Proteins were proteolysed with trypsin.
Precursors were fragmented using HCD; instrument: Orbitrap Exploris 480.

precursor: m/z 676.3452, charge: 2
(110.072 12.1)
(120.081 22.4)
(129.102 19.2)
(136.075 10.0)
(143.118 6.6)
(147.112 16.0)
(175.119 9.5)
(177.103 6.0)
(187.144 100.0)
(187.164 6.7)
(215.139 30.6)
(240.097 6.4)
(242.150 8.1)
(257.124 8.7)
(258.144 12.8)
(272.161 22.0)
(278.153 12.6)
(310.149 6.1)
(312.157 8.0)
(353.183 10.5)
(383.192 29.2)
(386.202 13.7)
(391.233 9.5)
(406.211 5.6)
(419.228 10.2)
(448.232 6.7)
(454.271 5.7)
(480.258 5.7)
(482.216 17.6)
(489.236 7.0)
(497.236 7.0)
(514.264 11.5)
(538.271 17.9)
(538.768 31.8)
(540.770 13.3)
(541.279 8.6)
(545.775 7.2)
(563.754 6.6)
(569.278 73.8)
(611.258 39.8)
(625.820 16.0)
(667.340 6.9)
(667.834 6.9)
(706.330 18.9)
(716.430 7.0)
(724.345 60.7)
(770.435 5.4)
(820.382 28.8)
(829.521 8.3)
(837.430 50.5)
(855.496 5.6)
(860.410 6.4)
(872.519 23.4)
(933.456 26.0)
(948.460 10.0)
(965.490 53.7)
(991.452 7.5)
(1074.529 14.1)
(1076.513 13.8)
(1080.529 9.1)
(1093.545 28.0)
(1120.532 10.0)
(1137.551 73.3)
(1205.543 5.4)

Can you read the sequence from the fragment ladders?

The precursor sits at m/z 676.3452 with charge 2+, so the neutral mass is 1350.676 Da.

y ladder, starting at 19.018 for water plus a proton, read from the C-terminus:
y1 147.112: +128.094 = K
y2 278.153: +131.041 = M
y3 406.211: +128.058 = Q
y4 569.278: +163.067 = Y
y5 706.330: +137.052 = H
y6 820.382: +114.052 = N
y7 933.456: +113.074 = L/I
y8 1080.529: +147.073 = F
y9 1137.551: +57.022 = G
Delta (MH+ - last y): 214.13 = a mass that would fit L/I + T

b ladder, read from the N-terminal end, beginning with a proton (1.007):
b2 215.139: +214.132 = a mass that would fit L/I + T
b3 272.161: +57.022 = G
b4 419.228: +147.067 = F
b? 1074.529: +655.301 = an unresolved gap
Beyond the last b ion, up to the whole peptide (MH+, less water): 259.14 = a mass that would fit K + M

Putting the steps together: [gap 214.132]GFLNHYQMK. This is not a full sequence. Read L as L or I.

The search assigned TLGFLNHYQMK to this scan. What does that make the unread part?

- TL: calculated 214.132, observed 214.132
Whole peptide: calculated 1350.675 Da, measured 1350.676.

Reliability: almost certain, 99%
Assignments:
110.072: H immonium
120.081: F immonium
129.102: y1-H2O
136.075: Y immonium
147.112: y1
187.144: a2
215.139: b2
272.161: b3
278.153: y2
391.233: a4
406.211: y3
419.228: b4
540.770: y8^2
569.278: y4
625.820: y10^2
667.340: p-H2O^2
667.834: p-NH3^2
706.330: y5
820.382: y6
933.456: y7
1074.529: b9
1080.529: y8
1120.532: y9-NH3
1137.551: y9